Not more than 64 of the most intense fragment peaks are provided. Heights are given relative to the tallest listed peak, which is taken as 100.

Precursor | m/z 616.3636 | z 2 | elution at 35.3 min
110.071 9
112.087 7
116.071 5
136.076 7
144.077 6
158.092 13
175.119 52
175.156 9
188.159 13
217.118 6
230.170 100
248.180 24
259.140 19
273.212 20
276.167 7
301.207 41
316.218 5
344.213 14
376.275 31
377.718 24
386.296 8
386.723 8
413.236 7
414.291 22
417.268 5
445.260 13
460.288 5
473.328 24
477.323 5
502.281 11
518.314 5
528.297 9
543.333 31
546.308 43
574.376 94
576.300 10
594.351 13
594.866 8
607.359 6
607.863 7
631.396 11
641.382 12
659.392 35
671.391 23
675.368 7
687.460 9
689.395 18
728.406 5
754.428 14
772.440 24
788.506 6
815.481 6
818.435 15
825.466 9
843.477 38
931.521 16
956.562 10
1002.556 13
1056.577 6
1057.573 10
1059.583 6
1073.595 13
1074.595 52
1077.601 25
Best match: [TMT6plex]-AIEQTAITR
Posterior probability: 0.99
PTMs: a TMT 6/10/11-plex tag on the N-terminus
Formula: C50[13C]4H95N14[15N]O17
Bond coverage: 8 of 8
Neutral mass: 1230.713 Da
Fragment matches:
* 112.087 = immonium R-NH3
* 158.092 = y1-NH3
* 175.119 = y1
* 230.170 = intact tag
* 259.140 = y2-NH3
* 273.212 = a1
* 276.167 = y2
* 301.207 = b1
* 386.296 = a2
* 414.291 = b2
* 460.288 = y4
* 543.333 = b3
* 607.359 = prec-H2O 2+
* 607.863 = prec-H2O 2+ isotope
* 671.391 = b4
* 689.395 = y6
* 754.428 = b5-H2O
* 772.440 = b5
* 815.481 = a6
* 818.435 = y7
* 825.466 = b6-H2O
* 843.477 = b6
* 931.521 = y8
* 956.562 = b7
Probable co-eluting peptide: [TMT6plex]-NTTIPTK[TMT6plex] (2+), giving y1 376.275, b2 445.260, y2 477.323, b3 546.308, y3 574.376, b4 659.392, y4 687.460, y5 788.506

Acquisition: Protease used: trypsin.